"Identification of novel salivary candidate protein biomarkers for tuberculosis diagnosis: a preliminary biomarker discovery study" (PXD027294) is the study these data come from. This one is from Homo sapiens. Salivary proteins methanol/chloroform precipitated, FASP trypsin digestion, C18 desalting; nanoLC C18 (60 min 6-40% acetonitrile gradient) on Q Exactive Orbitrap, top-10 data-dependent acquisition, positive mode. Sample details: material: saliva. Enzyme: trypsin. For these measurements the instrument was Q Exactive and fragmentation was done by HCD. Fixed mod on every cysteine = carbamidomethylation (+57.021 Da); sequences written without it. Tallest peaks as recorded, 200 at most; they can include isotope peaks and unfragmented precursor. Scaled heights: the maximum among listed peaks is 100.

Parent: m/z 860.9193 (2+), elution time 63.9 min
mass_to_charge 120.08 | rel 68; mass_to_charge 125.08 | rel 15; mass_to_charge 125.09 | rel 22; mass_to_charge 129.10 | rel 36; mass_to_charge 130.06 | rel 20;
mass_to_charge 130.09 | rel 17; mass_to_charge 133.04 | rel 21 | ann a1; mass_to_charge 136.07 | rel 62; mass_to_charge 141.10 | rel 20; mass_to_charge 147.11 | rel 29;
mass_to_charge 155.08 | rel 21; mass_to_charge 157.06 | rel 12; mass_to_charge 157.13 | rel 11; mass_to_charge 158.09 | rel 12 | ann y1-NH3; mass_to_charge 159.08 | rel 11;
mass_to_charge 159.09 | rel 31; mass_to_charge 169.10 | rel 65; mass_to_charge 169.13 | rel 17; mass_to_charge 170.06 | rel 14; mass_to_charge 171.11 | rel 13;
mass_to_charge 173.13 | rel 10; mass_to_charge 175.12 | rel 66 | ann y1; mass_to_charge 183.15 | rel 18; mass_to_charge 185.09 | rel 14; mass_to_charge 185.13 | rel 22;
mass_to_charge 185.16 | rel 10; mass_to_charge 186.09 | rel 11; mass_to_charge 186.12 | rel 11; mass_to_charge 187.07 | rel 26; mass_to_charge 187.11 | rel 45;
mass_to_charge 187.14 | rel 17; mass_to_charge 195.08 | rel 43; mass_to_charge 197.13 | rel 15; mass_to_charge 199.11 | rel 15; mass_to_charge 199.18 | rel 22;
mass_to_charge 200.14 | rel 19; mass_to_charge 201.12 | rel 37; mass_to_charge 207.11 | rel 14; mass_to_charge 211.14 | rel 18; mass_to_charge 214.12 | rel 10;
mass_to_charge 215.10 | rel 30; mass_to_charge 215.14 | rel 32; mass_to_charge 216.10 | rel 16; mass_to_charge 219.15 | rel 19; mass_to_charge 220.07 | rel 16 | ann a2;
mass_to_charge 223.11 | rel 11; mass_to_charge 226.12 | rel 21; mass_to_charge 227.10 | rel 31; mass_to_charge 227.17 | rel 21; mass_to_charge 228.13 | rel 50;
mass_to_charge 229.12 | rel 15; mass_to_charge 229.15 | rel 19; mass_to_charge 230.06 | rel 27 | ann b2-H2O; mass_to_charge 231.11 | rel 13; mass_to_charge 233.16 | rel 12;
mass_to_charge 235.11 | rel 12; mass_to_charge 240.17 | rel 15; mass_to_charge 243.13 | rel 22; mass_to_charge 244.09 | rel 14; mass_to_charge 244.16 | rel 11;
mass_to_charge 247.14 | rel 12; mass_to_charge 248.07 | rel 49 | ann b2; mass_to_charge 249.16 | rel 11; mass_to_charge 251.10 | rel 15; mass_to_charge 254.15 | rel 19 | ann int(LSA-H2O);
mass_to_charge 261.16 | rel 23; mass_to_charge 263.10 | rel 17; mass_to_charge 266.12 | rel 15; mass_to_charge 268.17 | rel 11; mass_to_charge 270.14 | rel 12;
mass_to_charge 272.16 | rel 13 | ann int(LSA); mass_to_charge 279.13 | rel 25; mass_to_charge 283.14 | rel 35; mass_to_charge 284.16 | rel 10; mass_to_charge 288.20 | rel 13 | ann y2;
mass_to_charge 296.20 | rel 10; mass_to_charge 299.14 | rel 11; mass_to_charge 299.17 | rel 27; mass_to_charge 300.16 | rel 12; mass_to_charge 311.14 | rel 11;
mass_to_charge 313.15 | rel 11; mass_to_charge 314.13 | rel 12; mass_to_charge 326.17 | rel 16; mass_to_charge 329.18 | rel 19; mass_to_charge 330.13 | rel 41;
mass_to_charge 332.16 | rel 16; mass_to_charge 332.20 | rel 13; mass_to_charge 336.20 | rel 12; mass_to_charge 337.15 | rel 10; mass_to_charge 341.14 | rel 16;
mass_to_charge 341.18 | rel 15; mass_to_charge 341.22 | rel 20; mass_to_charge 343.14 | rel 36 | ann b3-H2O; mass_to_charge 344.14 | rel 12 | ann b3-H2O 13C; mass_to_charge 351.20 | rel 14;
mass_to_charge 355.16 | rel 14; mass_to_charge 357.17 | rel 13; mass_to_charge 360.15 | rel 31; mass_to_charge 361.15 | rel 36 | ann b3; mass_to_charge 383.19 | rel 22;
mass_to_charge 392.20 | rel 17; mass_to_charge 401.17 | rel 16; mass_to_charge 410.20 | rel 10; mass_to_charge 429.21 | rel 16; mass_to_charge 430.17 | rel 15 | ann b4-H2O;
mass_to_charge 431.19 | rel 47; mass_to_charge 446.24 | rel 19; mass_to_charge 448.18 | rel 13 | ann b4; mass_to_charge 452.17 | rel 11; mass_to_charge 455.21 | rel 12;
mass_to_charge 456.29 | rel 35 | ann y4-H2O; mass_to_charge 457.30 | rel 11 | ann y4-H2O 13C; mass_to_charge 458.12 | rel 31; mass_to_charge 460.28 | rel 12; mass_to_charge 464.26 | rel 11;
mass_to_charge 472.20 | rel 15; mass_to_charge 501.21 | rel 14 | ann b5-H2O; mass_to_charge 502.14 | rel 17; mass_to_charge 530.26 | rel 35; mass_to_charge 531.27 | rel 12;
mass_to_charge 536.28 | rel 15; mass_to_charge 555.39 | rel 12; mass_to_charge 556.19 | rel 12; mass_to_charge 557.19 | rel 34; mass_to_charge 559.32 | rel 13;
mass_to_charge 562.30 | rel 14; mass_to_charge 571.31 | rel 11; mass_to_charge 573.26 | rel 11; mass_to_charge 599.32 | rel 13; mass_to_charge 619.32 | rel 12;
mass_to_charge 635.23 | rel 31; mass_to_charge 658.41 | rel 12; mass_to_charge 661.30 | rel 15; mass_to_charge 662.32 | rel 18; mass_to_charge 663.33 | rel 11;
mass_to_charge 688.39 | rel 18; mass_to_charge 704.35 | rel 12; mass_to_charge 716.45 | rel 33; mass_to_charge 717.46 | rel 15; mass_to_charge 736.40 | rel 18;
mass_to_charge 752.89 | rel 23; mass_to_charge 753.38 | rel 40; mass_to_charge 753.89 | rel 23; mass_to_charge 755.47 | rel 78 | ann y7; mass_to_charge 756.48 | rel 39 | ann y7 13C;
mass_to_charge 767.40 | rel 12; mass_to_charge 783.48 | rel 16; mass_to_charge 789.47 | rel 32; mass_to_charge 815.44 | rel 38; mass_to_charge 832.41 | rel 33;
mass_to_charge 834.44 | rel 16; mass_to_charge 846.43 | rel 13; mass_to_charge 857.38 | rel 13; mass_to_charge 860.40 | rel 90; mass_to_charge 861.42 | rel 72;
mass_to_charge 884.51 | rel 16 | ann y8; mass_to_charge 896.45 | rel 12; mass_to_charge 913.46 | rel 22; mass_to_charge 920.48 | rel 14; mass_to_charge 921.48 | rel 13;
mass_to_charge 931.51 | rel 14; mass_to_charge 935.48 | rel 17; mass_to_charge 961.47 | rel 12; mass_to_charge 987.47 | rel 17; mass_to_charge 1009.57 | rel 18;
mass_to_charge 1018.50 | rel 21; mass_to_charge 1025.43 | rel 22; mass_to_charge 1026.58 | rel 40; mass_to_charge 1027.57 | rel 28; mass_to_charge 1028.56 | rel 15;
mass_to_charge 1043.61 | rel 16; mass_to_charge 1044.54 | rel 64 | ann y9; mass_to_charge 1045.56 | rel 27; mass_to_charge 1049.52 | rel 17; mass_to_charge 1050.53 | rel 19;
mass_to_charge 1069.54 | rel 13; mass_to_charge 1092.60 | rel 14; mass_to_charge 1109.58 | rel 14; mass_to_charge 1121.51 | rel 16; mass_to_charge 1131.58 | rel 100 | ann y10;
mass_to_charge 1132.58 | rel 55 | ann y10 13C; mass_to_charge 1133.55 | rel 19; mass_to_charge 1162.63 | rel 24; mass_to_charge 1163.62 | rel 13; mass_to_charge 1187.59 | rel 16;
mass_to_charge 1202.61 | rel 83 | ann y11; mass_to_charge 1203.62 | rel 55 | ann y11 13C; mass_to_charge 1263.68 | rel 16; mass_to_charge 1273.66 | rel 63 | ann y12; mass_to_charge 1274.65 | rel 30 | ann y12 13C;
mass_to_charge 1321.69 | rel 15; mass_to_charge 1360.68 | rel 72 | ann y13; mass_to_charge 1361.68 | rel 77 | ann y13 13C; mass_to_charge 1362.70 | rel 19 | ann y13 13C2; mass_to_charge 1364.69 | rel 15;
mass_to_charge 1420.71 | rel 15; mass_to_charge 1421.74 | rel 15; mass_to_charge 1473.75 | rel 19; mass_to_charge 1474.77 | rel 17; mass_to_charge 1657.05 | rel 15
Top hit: CSLSAASCEPLASVLR
Match probability: 99%
PTMs: only the fixed ones
Mass error: -2.5 ppm
Intensity explained: 25%
Bonds covered: 10 of 15
Protein: Ribonuclease inhibitor (RNH1, P13489)
Cleavage: one end was not made by the enzyme